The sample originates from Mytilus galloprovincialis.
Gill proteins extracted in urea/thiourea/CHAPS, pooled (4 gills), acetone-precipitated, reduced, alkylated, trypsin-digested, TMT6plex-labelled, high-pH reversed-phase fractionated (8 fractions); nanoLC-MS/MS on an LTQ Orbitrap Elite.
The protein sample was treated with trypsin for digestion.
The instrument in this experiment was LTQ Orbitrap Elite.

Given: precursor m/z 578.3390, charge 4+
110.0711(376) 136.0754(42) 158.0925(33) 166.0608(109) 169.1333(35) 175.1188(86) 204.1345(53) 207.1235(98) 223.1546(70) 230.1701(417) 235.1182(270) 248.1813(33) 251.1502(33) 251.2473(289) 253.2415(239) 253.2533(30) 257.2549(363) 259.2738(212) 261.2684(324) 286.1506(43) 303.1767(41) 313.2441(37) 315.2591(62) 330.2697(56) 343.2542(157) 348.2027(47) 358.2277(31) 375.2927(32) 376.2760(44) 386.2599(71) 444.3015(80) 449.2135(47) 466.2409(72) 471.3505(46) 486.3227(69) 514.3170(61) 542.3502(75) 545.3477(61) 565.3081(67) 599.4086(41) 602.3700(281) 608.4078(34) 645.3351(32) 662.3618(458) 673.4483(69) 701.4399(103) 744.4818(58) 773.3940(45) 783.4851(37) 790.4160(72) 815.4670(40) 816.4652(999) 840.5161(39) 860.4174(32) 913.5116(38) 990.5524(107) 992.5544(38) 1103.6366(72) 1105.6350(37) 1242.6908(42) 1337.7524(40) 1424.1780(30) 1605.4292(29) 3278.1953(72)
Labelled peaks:
* 175.1188 = y1 +R
* 303.1767 = y3 +GA
* 466.2409 = y4 +Y
* 565.3081 = y5 +V
* 662.3618 = y6 +P
* 790.4160 = y7 +Q
* 343.2542 = b1 +[+229.1629]-I
* 444.3015 = b2 +T
* 545.3477 = b3 +T
* 602.3700 = b4 +G
* 701.4399 = b5 +V
* 816.4652 = b6 +D
* 913.5116 = b7 +P
* 158.0925 = y1-NH3
* 286.1506 = y3-NH3
* 449.2135 = y4-NH3
* 645.3351 = y6-NH3
* 773.3940 = y7-NH3
* 315.2591 = a1
* 673.4483 = a5
* 207.1235 = int. PH-CO
* 223.1546 = int. HI-CO
* 235.1182 = int. PH
* 251.1502 = int. HI
* 348.2027 = int. PHI
* 471.3505 = int. IK[+229.1629]
* 486.3227 = int. K[+229.1629]Q
* 599.4086 = int. IK[+229.1629]Q
* 608.4078 = int. HIK[+229.1629]
* 110.0711 = imm H
* 136.0754 = imm Y
* 230.1701 = tag ion
Rank 1: [+229.1629]-ITTGVDPHIK[+229.1629]QPVYGAR
Confidence: almost certain
Not ruled out: none in contention
Molecular formula: C99[13C]8H174N26[15N]2O28
Calculated monoisotopic mass: 2309.3261 Da
Bonds covered: 13 of 16
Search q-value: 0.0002
Neutral mass: 2309.327 Da
Stretches of unproven order: H8-K10, G15-A16